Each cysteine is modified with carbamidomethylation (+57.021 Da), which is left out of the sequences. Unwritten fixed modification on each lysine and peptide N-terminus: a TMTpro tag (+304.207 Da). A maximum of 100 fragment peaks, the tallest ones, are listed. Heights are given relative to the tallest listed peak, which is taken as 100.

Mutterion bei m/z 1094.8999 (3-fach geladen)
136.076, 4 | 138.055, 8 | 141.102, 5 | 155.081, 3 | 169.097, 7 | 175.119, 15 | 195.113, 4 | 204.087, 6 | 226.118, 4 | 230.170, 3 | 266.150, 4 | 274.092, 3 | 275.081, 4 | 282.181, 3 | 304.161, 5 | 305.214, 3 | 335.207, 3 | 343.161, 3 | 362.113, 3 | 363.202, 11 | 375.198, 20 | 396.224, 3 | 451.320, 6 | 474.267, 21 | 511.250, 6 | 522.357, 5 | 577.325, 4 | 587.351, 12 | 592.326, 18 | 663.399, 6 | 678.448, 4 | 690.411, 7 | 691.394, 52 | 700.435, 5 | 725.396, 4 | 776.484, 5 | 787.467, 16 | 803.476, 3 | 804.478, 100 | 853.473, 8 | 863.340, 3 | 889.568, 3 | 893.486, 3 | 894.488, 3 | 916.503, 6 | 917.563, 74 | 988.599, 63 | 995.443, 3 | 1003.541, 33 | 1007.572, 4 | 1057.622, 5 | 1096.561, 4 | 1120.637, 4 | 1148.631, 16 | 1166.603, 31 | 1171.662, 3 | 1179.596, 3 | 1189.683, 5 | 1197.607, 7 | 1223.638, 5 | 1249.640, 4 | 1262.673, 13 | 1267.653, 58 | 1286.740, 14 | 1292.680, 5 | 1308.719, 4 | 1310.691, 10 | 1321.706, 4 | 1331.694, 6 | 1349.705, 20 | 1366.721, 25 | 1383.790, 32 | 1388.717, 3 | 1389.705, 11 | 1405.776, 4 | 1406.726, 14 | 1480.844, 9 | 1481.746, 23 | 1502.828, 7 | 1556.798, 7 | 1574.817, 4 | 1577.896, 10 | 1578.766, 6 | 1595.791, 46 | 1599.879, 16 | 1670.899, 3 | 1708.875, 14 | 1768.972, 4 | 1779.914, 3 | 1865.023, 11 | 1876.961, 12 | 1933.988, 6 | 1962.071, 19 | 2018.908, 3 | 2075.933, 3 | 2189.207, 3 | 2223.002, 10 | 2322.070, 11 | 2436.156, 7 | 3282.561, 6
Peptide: GTEVILACNSGPALNDVTYSESLIVAER
Reliability: 0.99
PTMs: only the fixed ones
Calculated monoisotopic mass: 3281.6774 Da
Error: +0.1 ppm
Backbone bonds with an ion: 25 of 27
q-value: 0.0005
Protein match: 4'-phosphopantetheine phosphatase (Pank4, G3V7T3)
Protein positions: 644-671
Observed mass: 3281.678 Da
Fragment matches: 175.119 y(1); 304.161 y(2); 375.198 y(3); 474.267 y(4); 587.351 y(5); 700.435 y(6); 787.467 y(7); 916.503 y(8); 1003.541 y(9); 1166.603 y(10); 1267.653 y(11); 1366.721 y(12); 1481.746 y(13); 1595.791 y(14); 1708.875 y(15); 1779.914 y(16); 1876.961 y(17); 1933.988 y(18); 592.326 b(3); 691.394 b(4); 804.478 b(5); 917.563 b(6); 988.599 b(7); 1148.631 b(8); 1262.673 b(9); 1349.705 b(10); 1406.726 b(11); 1574.817 b(13); 1249.640 y(11)-H2O; 1578.766 y(14)-NH3; 1331.694 b(10)-H2O; 1388.717 b(11)-H2O; 1389.705 b(11)-NH3; 1556.798 b(13)-H2O; 663.399 a(4); 776.484 a(5); 889.568 a(6); 1120.637 a(8); 1321.706 a(10); 141.102 PA-CO internal; 155.081 GP internal; 169.097 PA internal; 226.118 GPA internal; 275.081 CN internal; 282.181 PAL internal; 343.161 LND internal; 362.113 CNS internal; 396.224 PALN internal; 511.250 PALND internal; 136.076 immonium Y; 305.214 tag ion

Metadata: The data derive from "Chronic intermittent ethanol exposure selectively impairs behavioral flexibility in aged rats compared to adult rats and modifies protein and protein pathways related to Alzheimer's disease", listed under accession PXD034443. Organism(s): Rattus norvegicus. Experimental condition: material: hippocampus; time: aged (70 weeks old at start); tmt mix: ethanol gavage and water gavage rats; fraction: 19. Protein cleavage by trypsin. Which instrument? Q Exactive HF.